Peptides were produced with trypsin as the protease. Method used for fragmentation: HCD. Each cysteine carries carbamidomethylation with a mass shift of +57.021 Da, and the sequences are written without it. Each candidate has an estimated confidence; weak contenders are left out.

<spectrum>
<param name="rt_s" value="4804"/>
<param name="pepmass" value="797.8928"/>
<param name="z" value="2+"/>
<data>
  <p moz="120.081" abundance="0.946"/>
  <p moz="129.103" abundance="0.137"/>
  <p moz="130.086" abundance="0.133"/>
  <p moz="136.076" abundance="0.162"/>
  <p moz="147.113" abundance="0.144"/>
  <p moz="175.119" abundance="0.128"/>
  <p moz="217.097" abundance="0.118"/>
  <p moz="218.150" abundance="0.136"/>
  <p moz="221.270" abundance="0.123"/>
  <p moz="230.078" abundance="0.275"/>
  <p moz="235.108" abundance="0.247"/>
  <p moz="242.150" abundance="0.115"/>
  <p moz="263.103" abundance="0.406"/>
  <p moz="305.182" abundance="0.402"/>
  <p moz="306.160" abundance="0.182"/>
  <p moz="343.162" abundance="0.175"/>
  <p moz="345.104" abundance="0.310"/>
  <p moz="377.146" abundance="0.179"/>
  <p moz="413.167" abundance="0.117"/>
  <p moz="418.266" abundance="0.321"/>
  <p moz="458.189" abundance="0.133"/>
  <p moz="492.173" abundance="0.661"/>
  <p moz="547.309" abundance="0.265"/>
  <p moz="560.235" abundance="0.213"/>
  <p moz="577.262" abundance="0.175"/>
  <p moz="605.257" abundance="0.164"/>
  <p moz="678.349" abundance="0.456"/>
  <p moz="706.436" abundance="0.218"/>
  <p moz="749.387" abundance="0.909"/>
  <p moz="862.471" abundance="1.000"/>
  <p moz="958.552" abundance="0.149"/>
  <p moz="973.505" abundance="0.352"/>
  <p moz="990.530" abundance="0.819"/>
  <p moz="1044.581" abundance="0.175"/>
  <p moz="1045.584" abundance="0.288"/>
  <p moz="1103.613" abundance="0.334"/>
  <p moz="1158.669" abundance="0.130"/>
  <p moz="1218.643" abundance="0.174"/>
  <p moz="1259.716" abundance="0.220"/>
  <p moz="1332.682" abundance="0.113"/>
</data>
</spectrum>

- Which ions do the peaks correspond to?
  y1+ +K = 147.113, y2+ +A = 218.150, y3+ +S = 305.182, y4+ +L = 418.266, y5+ +E = 547.309, y6+ +M = 678.349, y7+ +A = 749.387, y8+ +L = 862.471, y9+ +Q = 990.530, y10+ +L = 1103.613, y11+ +D = 1218.643, y12+ +N = 1332.682, b2+ +FD = 263.103, b3+ +N = 377.146, b4+ +D = 492.173, b5+ +L = 605.257, y1-H2O+ = 129.103, y1-NH3+ = 130.086, y9-NH3+ = 973.505, a2+ = 235.108, a5+ = 577.262, internal DN = 230.078, internal LQ = 242.150, internal NDL = 343.162, internal DND = 345.104, internal DNDL = 458.189, F immonium = 120.081

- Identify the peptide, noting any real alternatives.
  FDNDLQLAMELSAK
Estimated probability: 99%

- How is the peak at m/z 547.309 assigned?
  The ion y5+ gives the peak at m/z 547.309; it corresponds to the last 5 residues (ELSAK), charge 1+.

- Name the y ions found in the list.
  y1, y2, y3, y4, y5, y6, y7, y8, y9, y10, y11 and y12.

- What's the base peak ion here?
  The m/z 862.471 peak is y8+, meaning the last 8 residues (LAMELSAK), charge 1+.